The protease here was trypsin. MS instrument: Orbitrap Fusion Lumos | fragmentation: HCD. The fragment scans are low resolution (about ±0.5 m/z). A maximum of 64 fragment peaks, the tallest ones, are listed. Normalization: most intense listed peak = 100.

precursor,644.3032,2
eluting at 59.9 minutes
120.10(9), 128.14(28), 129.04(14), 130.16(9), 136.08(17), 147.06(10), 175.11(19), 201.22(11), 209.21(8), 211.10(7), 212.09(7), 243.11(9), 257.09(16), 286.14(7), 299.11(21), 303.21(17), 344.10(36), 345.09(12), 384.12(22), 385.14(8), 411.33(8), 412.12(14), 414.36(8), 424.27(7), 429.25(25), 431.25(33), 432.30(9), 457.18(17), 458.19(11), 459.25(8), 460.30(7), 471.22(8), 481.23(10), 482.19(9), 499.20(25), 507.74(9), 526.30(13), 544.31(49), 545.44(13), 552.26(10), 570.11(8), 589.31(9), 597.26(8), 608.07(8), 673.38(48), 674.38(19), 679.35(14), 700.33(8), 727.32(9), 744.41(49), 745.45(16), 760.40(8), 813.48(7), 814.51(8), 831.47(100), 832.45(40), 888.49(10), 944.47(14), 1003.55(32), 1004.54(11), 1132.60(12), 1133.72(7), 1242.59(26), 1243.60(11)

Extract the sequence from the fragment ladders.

The precursor ion at m/z 644.3032 carries charge 2+, so its neutral mass is 1286.592 Da.

Here is the y series, read from the C-terminus and starting from water plus a proton (19.018):
y1 175.11: +156.09 = R
y2 303.21: +128.10 = K/Q
y3 431.25: +128.04 = K/Q
y4 544.31: +113.06 = L/I
y5 673.38: +129.07 = E
y6 744.41: +71.03 = A
y7 831.47: +87.06 = S
y8 944.47: +113.00 = L/I
Last y -> MH+ (whole peptide): 343.13 = possibly C(+125.05) + D (order not shown)

The b-ion series, read from the N-terminus, with a start of 1.007 (one proton):
b2 344.10: +343.09 = possibly C(+125.05) + D (order not shown)
b3 457.18: +113.08 = L/I

Putting the steps together: [gap 343.09]LSAEL(K/Q)(K/Q)R. This is not a full sequence. Mass does not tell L from I, so L stands for either.

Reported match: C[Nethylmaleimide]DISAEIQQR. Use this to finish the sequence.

- C[Nethylmaleimide]D: calculated 343.084, observed 343.09
The whole peptide comes to 1286.593 Da, against 1286.592 measured.

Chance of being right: 99%
Peak labels: 831.47 y7, 744.41 y6, 544.31 y4, 673.38 y5, 832.45 y7 13C, 344.10 b2, 431.25 y3, 429.25 a3, 674.38 y5 13C, 175.11 y1, 457.18 b3, 303.21 y2, 745.45 y6 13C, 944.47 y8, 526.30 y4-H2O or b4-H2O, 545.44 y4 13C, 201.22 a1, 432.30 y3 13C, 597.26 b5-H2O, 814.51 y7-NH3, 813.48 y7-H2O, 286.14 y2-NH3